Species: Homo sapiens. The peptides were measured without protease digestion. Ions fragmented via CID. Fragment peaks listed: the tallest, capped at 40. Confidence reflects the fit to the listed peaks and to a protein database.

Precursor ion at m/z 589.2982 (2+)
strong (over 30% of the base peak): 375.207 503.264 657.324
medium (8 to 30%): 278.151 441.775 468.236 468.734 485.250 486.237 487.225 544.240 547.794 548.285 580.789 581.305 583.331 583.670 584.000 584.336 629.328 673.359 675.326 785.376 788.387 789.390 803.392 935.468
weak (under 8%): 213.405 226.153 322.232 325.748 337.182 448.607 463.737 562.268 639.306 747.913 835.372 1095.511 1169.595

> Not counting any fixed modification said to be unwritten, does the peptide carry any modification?
No, none.

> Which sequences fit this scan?
EIFDGIQPKM 99%

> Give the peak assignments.
| m/z | ion |
|---|---|
| 226.153 | internal PK |
| 278.151 | y2 |
| 375.207 | y3 |
| 468.236 | y8²⁺ |
| 485.250 | y4-H2O |
| 486.237 | y4-NH3 |
| 487.225 | b4-H2O |
| 503.264 | y4 |
| 544.240 | b5-H2O |
| 580.789 | precursor-NH3²⁺ |
| 657.324 | b6-H2O |
| 673.359 | y6 |
| 675.326 | b6 |
| 785.376 | b7-H2O |
| 788.387 | y7 |
| 803.392 | b7 |
| 935.468 | y8 |

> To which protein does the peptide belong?
Exportin-2 (CSE1L, P55060), residues 808 to 817.